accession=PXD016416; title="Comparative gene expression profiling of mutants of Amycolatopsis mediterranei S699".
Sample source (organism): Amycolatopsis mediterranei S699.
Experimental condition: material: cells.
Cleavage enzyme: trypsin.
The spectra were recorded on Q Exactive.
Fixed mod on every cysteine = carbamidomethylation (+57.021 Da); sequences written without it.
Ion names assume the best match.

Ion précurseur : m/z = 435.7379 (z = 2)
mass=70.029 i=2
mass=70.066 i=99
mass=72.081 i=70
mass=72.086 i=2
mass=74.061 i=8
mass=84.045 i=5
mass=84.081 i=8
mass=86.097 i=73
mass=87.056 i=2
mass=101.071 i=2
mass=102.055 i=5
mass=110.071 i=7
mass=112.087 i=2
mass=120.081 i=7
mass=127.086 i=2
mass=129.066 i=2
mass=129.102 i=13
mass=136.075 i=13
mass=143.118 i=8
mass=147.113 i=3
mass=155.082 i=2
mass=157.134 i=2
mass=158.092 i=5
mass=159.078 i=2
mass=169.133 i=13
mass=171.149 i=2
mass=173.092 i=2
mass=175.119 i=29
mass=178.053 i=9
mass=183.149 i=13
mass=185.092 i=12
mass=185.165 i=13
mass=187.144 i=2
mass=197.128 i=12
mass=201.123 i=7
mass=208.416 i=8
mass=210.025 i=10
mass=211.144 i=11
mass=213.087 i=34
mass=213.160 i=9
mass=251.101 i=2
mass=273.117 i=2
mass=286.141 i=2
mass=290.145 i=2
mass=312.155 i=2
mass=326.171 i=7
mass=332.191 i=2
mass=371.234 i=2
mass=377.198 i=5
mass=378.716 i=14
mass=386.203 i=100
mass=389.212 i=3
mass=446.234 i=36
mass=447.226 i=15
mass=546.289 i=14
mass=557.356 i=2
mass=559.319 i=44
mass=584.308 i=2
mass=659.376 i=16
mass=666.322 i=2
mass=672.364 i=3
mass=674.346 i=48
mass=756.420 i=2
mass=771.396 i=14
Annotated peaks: [(175.119, "y1"), (290.145, "y2"), (389.212, "y3"), (446.234, "y4"), (559.319, "y5"), (674.346, "y6"), (771.396, "y7"), (386.203, "y7^2"), (197.128, "b2"), (312.155, "b3"), (158.092, "y1-NH3"), (273.117, "y2-NH3"), (377.198, "y7-H2O^2"), (169.133, "a2"), (185.092, "internal PD-CO"), (213.087, "internal PD"), (286.141, "internal DLG"), (326.171, "internal PDL"), (70.066, "immonium P"), (72.081, "immonium V"), (86.097, "immonium L/I"), (112.087, "immonium R-NH3")]
Suggested sequence: VPDLGVDR, very strong
PTMs: none; Formula: C37H63N11O13; Mass error: +0.6 ppm; Cleavages seen: 7 of 7; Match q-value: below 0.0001; Protein: Phenylalanine--tRNA ligase beta subunit (pheT, A0A9R0UB49); Location: 626-633; Residues whose order the peaks leave open: none